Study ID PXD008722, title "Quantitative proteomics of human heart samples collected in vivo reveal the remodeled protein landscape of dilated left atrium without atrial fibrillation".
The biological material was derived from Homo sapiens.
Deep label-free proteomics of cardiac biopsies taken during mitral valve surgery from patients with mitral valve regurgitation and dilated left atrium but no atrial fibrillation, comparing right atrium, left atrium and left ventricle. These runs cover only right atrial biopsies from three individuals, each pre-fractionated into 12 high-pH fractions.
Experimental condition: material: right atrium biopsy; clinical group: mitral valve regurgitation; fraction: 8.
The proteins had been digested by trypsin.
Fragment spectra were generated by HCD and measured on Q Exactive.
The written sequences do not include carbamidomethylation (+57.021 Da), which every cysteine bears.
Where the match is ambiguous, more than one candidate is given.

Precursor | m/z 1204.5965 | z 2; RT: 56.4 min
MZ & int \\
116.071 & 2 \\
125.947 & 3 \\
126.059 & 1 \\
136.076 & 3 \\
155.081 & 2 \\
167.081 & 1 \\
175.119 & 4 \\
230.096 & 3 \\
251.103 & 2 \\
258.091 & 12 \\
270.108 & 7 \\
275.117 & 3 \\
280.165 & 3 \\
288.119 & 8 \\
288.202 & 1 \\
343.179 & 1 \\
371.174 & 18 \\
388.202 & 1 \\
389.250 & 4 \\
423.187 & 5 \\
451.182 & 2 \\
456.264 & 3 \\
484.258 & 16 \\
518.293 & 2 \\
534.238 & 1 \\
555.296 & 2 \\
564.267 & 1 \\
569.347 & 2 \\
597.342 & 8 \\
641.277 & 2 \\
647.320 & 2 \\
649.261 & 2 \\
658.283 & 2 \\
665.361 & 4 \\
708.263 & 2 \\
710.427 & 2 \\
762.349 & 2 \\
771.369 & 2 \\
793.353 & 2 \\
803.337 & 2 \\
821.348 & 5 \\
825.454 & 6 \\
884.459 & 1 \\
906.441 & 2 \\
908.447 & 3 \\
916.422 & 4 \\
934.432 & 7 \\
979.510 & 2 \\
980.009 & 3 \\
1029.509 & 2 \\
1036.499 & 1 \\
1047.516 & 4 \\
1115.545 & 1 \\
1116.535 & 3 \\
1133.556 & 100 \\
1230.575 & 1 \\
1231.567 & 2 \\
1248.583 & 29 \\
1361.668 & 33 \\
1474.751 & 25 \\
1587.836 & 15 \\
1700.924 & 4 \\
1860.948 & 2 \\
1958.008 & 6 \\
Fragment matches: 175.119 y1 +R, 288.202 y2 +L, 389.250 y3 +T, 518.293 y4 +E, 665.361 y5 +F, 908.447 y7 +NE, 1036.499 y8 +Q, 1133.556 y9 +P, 1248.583 y10 +D, 1361.668 y11 +L, 1474.751 y12 +I, 1587.836 y13 +L, 1700.924 y14 +L, 1860.948 y15 +C, 1958.008 y16 +P, 979.510 y16²⁺, 288.119 b3 +ATD, 451.182 b4 +Y, 708.263 b6 +PC, 821.348 b7 +L, 934.432 b8 +L, 1047.516 b9 +I, 1115.545 y9-H2O, 1116.535 y9-NH3, 1230.575 y10-H2O, 1231.567 y10-NH3, 155.081 b2-H2O, 270.108 b3-H2O, 803.337 b7-H2O, 916.422 b8-H2O, 1029.509 b9-H2O, 423.187 a4, 793.353 a7, 906.441 a8, 230.096 internal PC-CO, 258.091 internal PC, 371.174 internal PCL, 484.258 internal PCLL, 534.238 internal YPCL, 597.342 internal PCLLI, 710.427 internal PCLLIL, 136.076 Imm-Y, 980.009 y16²⁺+i
Peptide candidates: {"ATDYPCLLILDPQNEFETLR": "secure, 99%"}
Modified residues: only the fixed ones
Elemental formula: C107H166N26O35S
Precursor mass error: +2.3 ppm
Share of listed intensity explained: 89%
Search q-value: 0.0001
Organism: Homo sapiens